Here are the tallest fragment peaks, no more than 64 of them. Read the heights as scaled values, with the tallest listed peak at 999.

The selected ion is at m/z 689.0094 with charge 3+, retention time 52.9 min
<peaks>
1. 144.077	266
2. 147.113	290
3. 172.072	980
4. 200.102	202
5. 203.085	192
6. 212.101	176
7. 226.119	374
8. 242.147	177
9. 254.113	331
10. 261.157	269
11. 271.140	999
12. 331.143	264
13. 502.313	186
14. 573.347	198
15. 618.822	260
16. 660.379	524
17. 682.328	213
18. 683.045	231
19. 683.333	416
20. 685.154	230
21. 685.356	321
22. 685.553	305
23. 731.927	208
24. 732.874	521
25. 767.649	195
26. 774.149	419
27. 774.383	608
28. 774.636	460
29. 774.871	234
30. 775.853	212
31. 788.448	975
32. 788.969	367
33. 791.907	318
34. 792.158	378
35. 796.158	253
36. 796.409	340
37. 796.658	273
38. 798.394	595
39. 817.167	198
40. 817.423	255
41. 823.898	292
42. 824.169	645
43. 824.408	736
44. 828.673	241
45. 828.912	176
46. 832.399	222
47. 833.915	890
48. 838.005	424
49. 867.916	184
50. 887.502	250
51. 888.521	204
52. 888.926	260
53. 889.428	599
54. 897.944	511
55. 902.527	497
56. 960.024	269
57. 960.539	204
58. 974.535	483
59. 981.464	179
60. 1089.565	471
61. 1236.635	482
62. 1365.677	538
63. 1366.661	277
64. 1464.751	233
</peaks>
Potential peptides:
- NGVQAMVEFDSVQSAQRAK [0.99]
Formula: C86H141N27O30S
Calculated mass: 2064.0058 Da
Backbone bonds with an ion: 14 of 18
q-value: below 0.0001
Protein match: Heterogeneous nuclear ribonucleoprotein L (Hnrnpl, Q8R081)
Taxon: Mus musculus
Observed mass: 2064.006 Da
Marked peaks:
271.140  b3
172.072  b2
833.915  y15++
889.428  y16-NH3++
798.394  y14++
1365.677  y12
660.379  y6
732.874  y13++
897.944  y16++
974.535  y9
1236.635  y11
1089.565  y10
254.113  b3-NH3
147.113  y1
144.077  a2
331.143  QAM internal
618.822  y11++
887.502  y8
1464.751  y13
682.328  b7-H2O
200.102  QA internal
573.347  y5
203.085  AM internal
502.313  y4

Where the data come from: Sample: Mus musculus. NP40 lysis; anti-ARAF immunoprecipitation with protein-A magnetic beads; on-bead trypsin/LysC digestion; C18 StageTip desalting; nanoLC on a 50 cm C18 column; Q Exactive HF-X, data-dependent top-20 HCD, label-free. Recorded for this sample: strain: NRAS-mutated mouse melanoma cells; material: cultured melanoma cells; medium: HAM F-12 with 10% fetal bovine serum; extract: anti-ARAF immunoprecipitation, on-bead tryptic digest. Proteolysis: trypsin. Instrument = Q Exactive HF-X; fragmentation = HCD.